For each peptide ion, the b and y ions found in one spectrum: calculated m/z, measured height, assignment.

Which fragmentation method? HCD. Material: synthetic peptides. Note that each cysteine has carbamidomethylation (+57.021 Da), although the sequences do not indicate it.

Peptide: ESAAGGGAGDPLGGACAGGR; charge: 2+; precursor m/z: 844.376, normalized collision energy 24
175.119; 24 (y1+) | 217.082; 13 (b2+) | 232.140; 30 (y2+) | 288.119; 108 (b3+) | 289.162; 112 (y3+)
359.156; 85 (b4+) | 360.199; 73 (y4+) | 416.178; 46 (b5+) | 458.227; 37 (y10++) | 473.199; 45 (b6+)
520.230; 125 (y5+) | 530.221; 51 (b7+) | 579.770; 8 (y13++) | 591.267; 51 (y6+) | 601.258; 105 (b8+)
608.280; 42 (y14++) | 636.791; 69 (y15++) | 648.288; 141 (y7+) | 658.279; 30 (b9+) | 665.302; 174 (y16++)
700.820; 191 (y17++) | 705.310; 388 (y8+) | 736.339; 121 (y18++) | 773.306; 269 (b10+) | 779.855; 17 (y19++)
818.394; 38 (y9+) | 915.447; 1000 (y10+) | 983.443; 77 (b12+) | 1030.474; 118 (y11+) | 1040.464; 24 (b13+)
1087.495; 365 (y12+) | 1097.486; 12 (b14+) | 1158.532; 112 (y13+) | 1168.523; 29 (b15+) | 1215.553; 122 (y14+)
1272.575; 135 (y15+) | 1328.554; 16 (b16+) | 1329.596; 264 (y16+) | 1399.591; 25 (b17+) | 1400.634; 47 (y17+)
1471.671; 7 (y18+)

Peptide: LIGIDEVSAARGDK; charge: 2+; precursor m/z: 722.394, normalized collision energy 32
147.113; 97 (y1+) | 227.175; 390 (b2+) | 284.197; 542 (b3+) | 319.161; 28 (y3+) | 397.281; 27 (b4+)
475.262; 45 (y4+) | 512.308; 33 (b5+) | 524.257; 111 (y10++) | 546.299; 76 (y5+) | 580.799; 106 (y11++)
609.310; 614 (y12++) | 617.337; 132 (y6+) | 665.852; 250 (y13++) | 704.369; 676 (y7+) | 803.437; 329 (y8+)
932.480; 343 (y9+) | 1047.506; 893 (y10+) | 1160.591; 168 (y11+) | 1217.612; 1000 (y12+) | 1297.675; 22 (b13+)
1330.696; 27 (y13+)

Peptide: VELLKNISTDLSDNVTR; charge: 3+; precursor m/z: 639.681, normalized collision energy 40
175.119; 500 (y1+) | 229.118; 1000 (b2+) | 276.167; 177 (y2+) | 342.202; 379 (b3+) | 375.235; 114 (y3+)
455.286; 47 (b4+) | 460.228; 22 (y8++) | 489.278; 634 (y4+) | 604.305; 323 (y5+) | 657.369; 29 (b12++)
691.337; 778 (y6+) | 697.424; 122 (b6+) | 804.421; 317 (y7+) | 810.508; 53 (b7+) | 919.448; 173 (y8+)
1020.496; 147 (y9+) | 1107.528; 160 (y10+) | 1220.612; 49 (y11+) | 1334.655; 76 (y12+)

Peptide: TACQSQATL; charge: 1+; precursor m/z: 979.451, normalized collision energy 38
173.092; 1000 (b2+) | 233.150; 208 (y2+) | 333.123; 803 (b3+) | 461.181; 246 (b4+) | 548.213; 263 (b5+)
676.272; 75 (b6+)

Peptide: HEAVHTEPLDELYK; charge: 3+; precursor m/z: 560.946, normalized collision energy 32
147.113; 392 (y1+) | 267.109; 221 (b2+) | 287.640; 618 (b5++) | 310.176; 358 (y2+) | 338.164; 490 (b6++)
402.685; 437 (b7++) | 423.260; 126 (y3+) | 437.214; 547 (b4+) | 439.237; 372 (y7++) | 451.212; 119 (b8++)
507.754; 78 (b9++) | 552.303; 190 (y4+) | 565.267; 448 (b10++) | 574.273; 225 (b5+) | 622.812; 74 (y10++)
629.789; 667 (b11++) | 667.330; 236 (y5+) | 675.321; 58 (b6+) | 686.331; 80 (b12++) | 707.864; 29 (y12++)
772.386; 79 (y13++) | 780.414; 121 (y6+) | 804.363; 217 (b7+) | 877.467; 1000 (y7+) | 1006.509; 121 (y8+)
1107.557; 138 (y9+) | 1258.570; 81 (b11+) | 1371.654; 19 (b12+)

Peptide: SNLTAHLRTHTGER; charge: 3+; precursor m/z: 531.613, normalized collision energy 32
175.119; 71 (y1+) | 202.082; 437 (b2+) | 300.148; 5 (y5++) | 315.166; 57 (b3+) | 350.672; 5 (y6++)
361.183; 10 (y3+) | 416.214; 16 (b4+) | 428.723; 54 (y7++) | 447.251; 10 (b8++) | 462.231; 44 (y4+)
485.265; 118 (y8++) | 553.794; 294 (y9++) | 589.313; 514 (y10++) | 599.290; 21 (y5+) | 624.310; 10 (b6+)
639.837; 1000 (y11++) | 645.339; 25 (b12++) | 696.379; 606 (y12++) | 700.337; 27 (y6+) | 709.860; 13 (b13++)
753.400; 50 (y13++)

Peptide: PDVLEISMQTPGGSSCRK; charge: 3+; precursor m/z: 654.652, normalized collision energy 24
147.113; 110 (y1+) | 213.087; 708 (b2+) | 312.155; 798 (b3+) | 424.706; 999 (y8++) | 425.239; 173 (b4+)
475.230; 264 (y9++) | 539.259; 80 (y10++) | 550.277; 82 (y4+) | 554.282; 375 (b5+) | 604.779; 250 (y11++)
648.295; 1000 (y12++) | 667.366; 354 (b6+) | 694.330; 125 (y6+) | 704.837; 581 (y13++) | 751.352; 171 (y7+)
754.398; 260 (b7+) | 769.359; 870 (y14++) | 825.901; 788 (y15++) | 848.404; 817 (y8+) | 875.435; 556 (y16++)
932.948; 316 (y17++) | 949.452; 176 (y9+) | 1013.497; 123 (b9+) | 1114.545; 103 (b10+)

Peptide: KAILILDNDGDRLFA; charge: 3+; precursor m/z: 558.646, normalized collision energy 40
200.139; 152 (b2+) | 237.123; 234 (y2+) | 313.223; 529 (b3+) | 350.207; 9 (y3+) | 426.307; 983 (b4+)
506.309; 278 (y4+) | 539.392; 1000 (b5+) | 621.336; 140 (y5+) | 652.476; 113 (b6+) | 662.865; 111 (b12++)
678.357; 914 (y6+) | 719.407; 10 (b13++) | 767.503; 95 (b7+) | 793.384; 279 (y7+) | 907.427; 187 (y8+)
1022.454; 139 (y9+) | 1135.538; 27 (y10+)

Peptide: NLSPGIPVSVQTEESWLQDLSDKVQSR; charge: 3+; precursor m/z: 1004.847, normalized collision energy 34
175.119; 83 (y1+) | 228.134; 1000 (b2+) | 262.151; 101 (y2+) | 309.190; 41 (y5++) | 315.166; 371 (b3+)
390.210; 195 (y3+) | 410.220; 10 (y7++) | 412.219; 18 (b4+) | 466.762; 19 (y8++) | 469.241; 72 (b5+)
489.278; 131 (y4+) | 524.275; 15 (y9++) | 582.325; 102 (b6+) | 588.304; 19 (y10++) | 617.373; 291 (y5+)
644.846; 17 (y11++) | 732.400; 75 (y6+) | 737.886; 9 (y12++) | 778.446; 15 (b8+) | 781.402; 16 (y13++)
819.432; 151 (y7+) | 845.923; 12 (y14++) | 910.445; 14 (y15++) | 932.516; 173 (y8+) | 960.969; 29 (y16++)
1024.998; 32 (y17++) | 1047.543; 135 (y9+) | 1074.532; 31 (y18++) | 1118.048; 81 (y19++) | 1167.582; 23 (y20++)
1175.601; 161 (y10+) | 1216.109; 282 (y21++) | 1272.651; 16 (y22++) | 1288.686; 134 (y11+) | 1349.688; 40 (y24++)
1474.765; 71 (y12+) | 1561.797; 83 (y13+) | 1690.839; 45 (y14+) | 1819.882; 20 (y15+) | 1920.930; 27 (y16+)

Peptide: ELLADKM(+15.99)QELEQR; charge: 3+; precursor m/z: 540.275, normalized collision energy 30
175.119; 82 (y1+) | 243.134; 275 (b2+) | 303.178; 254 (y2+) | 356.218; 14 (b3+) | 432.220; 289 (y3+)
475.224; 16 (y7++) | 539.271; 242 (y8++) | 545.304; 397 (y4+) | 596.785; 496 (y9++) | 632.304; 1000 (y10++)
674.347; 193 (y5+) | 688.846; 714 (y11++) | 802.405; 204 (y6+) | 949.441; 178 (y7+)